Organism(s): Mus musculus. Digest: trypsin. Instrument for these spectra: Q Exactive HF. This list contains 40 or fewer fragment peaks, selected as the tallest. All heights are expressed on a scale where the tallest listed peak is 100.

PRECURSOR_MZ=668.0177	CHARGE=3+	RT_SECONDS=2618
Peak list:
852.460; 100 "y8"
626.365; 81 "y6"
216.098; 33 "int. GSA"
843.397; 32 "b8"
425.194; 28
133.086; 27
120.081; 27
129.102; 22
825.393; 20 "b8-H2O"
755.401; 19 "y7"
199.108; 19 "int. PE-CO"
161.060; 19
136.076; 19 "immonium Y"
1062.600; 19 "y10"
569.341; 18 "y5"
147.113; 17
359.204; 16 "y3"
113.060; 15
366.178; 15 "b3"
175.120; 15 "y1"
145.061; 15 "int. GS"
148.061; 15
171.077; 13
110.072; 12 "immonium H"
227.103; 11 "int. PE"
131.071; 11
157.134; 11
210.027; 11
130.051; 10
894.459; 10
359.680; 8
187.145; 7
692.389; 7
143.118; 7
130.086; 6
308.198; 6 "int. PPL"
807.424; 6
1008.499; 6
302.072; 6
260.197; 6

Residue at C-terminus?
That is arginine (R).

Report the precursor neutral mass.
In daltons, 2001.031, from (m/z − 1.00728) × 3.

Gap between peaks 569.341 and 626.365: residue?
With a residue mass of 57.021, glycine (G) matches the gap of 57.024.

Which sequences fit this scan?
IDHYVGSAPPLPEGPLPSR (confidence 99%)

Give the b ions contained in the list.
b3 and b8.

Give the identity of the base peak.
The ion y8 accounts for m/z 852.460: the last 8 residues (PEGPLPSR), charge 1+.

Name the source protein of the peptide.
DNA polymerase delta catalytic subunit (Pold1, P52431), residues 99 to 117.